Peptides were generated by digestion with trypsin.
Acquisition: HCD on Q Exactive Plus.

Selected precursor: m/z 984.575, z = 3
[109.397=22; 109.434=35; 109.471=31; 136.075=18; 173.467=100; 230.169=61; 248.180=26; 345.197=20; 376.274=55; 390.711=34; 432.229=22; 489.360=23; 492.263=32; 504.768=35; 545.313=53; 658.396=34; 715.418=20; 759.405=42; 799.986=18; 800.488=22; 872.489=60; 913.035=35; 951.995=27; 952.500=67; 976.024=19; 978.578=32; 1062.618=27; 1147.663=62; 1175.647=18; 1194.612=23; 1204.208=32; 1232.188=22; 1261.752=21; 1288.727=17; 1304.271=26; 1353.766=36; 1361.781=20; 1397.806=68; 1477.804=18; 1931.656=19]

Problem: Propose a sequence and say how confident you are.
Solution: (+229.16)-DSLIGLTSLSLIRPEAFSYGILK(+229.16) 0.99

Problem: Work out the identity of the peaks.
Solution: {"136.075": "immonium Y", "230.169": "tag ion", "345.197": "b1", "376.274": "y1", "432.229": "b2", "489.360": "y2", "545.313": "b3", "658.396": "b4", "715.418": "b5", "799.986": "b13^2", "800.488": "b13^2 M+1", "913.035": "b15^2", "978.578": "prec-18^3", "1062.618": "y17^2", "1147.663": "y19^2", "1175.647": "b20^2", "1204.208": "y20^2", "1232.188": "b21^2", "1288.727": "b22^2", "1304.271": "y22^2", "1353.766": "y10"}

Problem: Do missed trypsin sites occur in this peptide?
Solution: No missed sites.

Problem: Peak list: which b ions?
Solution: b1, b2, b3, b4, b5, b13, b15, b20, b21 and b22.

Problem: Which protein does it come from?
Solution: AAA+ ATPase domain-containing protein (CTHT_0001250, G0RZ07, Chaetomium thermophilum), residues 801 to 823.